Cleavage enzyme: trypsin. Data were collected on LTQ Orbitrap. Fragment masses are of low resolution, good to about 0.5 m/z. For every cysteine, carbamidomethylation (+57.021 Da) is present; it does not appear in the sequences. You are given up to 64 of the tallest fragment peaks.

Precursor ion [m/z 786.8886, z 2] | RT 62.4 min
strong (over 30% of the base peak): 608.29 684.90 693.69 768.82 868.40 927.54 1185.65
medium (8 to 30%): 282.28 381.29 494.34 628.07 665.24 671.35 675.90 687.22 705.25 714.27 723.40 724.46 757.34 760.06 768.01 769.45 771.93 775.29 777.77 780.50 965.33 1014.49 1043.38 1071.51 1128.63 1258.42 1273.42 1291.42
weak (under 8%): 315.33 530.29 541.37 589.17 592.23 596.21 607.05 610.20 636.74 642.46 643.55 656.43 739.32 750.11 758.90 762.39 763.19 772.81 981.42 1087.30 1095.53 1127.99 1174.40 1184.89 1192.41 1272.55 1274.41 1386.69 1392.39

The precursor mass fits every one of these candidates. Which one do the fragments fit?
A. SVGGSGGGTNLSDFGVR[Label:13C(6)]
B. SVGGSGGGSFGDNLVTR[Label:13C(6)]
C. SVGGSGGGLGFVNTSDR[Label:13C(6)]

Final answer: B, SVGGSGGGSFGDNLVTR[Label:13C(6)].

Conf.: 0.99
What each peak is:
| m/z | ion |
|---|---|
| 282.28 | y2 |
| 381.29 | y3 |
| 494.34 | y4 |
| 608.29 | y5 |
| 723.40 | y6 |
| 780.50 | y7 |
| 927.54 | y8 |
| 1014.49 | y9 |
| 1071.51 | y10 |
| 1128.63 | y11 |
| 1185.65 | y12 |
| 1272.55 | y13 |
| 636.74 | y13(2+) |
| 665.24 | y14(2+) |
| 1386.69 | y15 |
| 693.69 | y15(2+) |
| 965.33 | b12 |
| 1192.41 | b14 |
| 1291.42 | b15 |
| 762.39 | y7-H2O |
| 684.90 | y15-H2O(2+) |
| 541.37 | b8-H2O |
| 775.29 | b10-H2O |
| 1174.40 | b14-H2O |
| 777.77 | precursor-H2O(2+) |